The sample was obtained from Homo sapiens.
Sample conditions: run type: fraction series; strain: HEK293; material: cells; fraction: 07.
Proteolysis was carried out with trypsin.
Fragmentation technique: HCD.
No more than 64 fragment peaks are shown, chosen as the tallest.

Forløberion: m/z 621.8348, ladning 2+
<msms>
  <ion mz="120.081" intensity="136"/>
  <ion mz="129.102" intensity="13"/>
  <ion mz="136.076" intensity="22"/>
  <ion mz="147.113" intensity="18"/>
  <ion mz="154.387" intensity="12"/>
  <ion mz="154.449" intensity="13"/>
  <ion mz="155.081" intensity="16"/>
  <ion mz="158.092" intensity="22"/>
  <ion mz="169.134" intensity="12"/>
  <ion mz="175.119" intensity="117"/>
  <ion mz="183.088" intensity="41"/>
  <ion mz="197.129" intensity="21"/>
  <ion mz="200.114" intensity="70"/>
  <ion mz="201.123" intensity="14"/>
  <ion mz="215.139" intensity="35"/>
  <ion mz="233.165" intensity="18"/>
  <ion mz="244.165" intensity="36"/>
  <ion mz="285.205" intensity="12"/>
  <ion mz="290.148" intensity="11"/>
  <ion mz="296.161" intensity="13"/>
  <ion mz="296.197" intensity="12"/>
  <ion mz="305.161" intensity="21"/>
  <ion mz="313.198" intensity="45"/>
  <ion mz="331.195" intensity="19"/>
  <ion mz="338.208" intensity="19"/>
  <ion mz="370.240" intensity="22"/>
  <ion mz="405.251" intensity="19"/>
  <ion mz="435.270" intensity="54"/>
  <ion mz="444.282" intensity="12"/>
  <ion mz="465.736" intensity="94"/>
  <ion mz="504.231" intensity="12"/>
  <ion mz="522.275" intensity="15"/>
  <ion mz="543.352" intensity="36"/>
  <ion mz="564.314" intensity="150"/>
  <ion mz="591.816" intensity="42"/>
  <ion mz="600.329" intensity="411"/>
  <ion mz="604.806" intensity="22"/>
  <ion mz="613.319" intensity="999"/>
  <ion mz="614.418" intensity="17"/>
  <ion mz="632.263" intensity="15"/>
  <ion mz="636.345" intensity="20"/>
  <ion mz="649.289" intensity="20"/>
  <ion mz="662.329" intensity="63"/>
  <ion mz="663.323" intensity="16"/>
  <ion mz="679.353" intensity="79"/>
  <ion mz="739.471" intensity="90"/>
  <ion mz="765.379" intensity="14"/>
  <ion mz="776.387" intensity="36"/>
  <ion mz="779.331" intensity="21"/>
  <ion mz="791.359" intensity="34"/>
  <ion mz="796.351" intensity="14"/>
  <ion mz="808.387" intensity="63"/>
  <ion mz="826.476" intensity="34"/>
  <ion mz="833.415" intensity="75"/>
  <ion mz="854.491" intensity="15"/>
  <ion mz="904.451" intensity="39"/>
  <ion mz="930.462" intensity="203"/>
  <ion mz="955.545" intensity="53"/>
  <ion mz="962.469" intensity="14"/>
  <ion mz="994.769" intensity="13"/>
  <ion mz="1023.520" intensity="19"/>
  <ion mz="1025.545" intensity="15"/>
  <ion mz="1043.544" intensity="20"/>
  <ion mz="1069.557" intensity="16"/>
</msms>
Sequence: [Carbamyl]-RLPGPDELFR 99%
Calculated mass: 1241.6517 Da | Precursor mass error: +2.7 ppm | Explained intensity: 65% | Bonds covered: 8 of 9 | Source protein: UPF0690 protein C1orf52 (C1orf52, Q8N6N3) | Location: 55-64
Labelled peaks: 175.12: y1; 435.27: y3; 776.39: y6; 833.42: y7; 930.46: y8; 465.74: y8^2; 1043.54: y9; 522.28: y9^2; 200.11: b1; 313.20: b2; 564.31: b5; 679.35: b6; 808.39: b7; 158.09: y1-NH3; 305.16: y2-NH3; 1025.55: y9-H2O; 662.33: b6-NH3; 791.36: b7-NH3; 904.45: b8-NH3; 285.21: a2; 613.32: prec-NH3^2; 155.08: PG internal; 120.08: imm. F